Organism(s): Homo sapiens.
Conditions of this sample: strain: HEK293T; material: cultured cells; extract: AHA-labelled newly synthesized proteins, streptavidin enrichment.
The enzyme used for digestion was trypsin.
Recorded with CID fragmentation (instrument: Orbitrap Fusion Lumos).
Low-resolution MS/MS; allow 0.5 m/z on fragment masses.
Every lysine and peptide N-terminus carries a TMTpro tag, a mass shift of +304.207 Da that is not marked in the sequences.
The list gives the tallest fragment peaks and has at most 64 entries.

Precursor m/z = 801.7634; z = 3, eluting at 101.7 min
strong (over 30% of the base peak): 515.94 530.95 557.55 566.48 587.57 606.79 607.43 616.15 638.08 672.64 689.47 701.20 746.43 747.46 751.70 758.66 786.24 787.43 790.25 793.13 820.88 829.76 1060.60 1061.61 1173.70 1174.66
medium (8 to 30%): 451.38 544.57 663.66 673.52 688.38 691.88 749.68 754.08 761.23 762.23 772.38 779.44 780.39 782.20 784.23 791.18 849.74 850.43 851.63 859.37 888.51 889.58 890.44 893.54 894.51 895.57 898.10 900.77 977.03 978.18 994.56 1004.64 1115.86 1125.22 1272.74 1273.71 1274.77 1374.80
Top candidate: QTPDFHTVIGDTVTGLLER
Posterior probability: 0.99
Elemental formula: C100[13C]7H172N26[15N]2O34
Monoisotopic mass: 2402.2766 Da
Precursor mass error: -3.4 ppm
Matched intensity: 43%
Cleavages seen: 10 of 18
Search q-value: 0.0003
Source protein: Nucleolar protein 11 (NOL11, Q9H8H0)
Location: 425-443
Residues the ladder does not order: Q1-D4, T14-R19
Ions assigned: {"y6": 688.38, "y7": 787.43, "y8": 888.51, "y10": 1060.60, "y10++": 530.95, "y11": 1173.70, "y11++": 587.57, "y12": 1272.74, "y15++": 829.76, "b4": 746.43, "b5": 893.54, "b6++": 515.94, "b7++": 566.48, "b8++": 616.15, "b9++": 672.64, "b10++": 701.20, "b11++": 758.66, "y18-H2O++": 977.03, "b10-H2O++": 691.88, "b4 iso1": 747.46, "y8 iso1": 889.58}